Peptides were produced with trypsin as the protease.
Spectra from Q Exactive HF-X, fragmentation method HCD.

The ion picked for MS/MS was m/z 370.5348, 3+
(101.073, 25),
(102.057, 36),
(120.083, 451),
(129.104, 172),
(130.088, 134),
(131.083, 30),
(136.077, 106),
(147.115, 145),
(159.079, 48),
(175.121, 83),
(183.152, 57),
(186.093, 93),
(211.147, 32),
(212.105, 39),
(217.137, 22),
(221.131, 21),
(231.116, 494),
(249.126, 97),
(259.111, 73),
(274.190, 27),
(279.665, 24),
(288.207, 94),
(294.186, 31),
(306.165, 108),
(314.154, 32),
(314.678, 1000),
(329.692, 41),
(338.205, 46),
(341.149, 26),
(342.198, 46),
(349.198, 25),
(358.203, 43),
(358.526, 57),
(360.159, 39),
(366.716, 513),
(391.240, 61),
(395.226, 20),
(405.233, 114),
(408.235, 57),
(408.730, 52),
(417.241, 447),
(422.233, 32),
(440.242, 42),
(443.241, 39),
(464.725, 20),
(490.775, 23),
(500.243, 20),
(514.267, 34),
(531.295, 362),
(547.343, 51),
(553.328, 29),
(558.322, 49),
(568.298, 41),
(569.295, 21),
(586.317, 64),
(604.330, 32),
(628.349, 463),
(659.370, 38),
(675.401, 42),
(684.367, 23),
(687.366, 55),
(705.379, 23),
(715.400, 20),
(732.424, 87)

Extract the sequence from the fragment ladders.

Charge 3+ and m/z 370.5348 put the neutral mass of the precursor at 1108.583 Da.

y fragments, read from the C-terminus, starting with one water and one proton (19.018):
y1 147.115: +128.097 = K
y2 294.186: +147.071 = F
y3 391.240: +97.054 = P
y4 547.343: +156.103 = R
y5 675.401: +128.058 = Q
y6 732.424: +57.023 = G
Difference between MH+ and the last y ion: 377.17 = a gap, left open

That gives <377.17>GQRPFK; these steps do not settle the rest.

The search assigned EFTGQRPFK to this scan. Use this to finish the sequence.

Gap 377.17 -> EFT (377.159)
Calculated mass 1108.567 Da; observed 1108.583 Da.

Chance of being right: 99%
Identified fragments: y6++ at 366.716; Imm-F at 120.083; y7++ at 417.241; y1-H2O at 129.104; y1 at 147.115; y1-NH3 at 130.088; a2 at 249.126; y6 at 732.424; b2-H2O at 259.111; y3 at 391.240; y7-H2O++ at 408.235; y7-NH3++ at 408.730; y4 at 547.343; y5++ at 338.205; y6-NH3++ at 358.203; y5 at 675.401; y5-NH3++ at 329.692; int. TGQR at 443.241; b3-H2O at 360.159; a1 at 102.057; y2 at 294.186; Imm-Q at 101.073; y8++ at 490.775; y6-NH3 at 715.400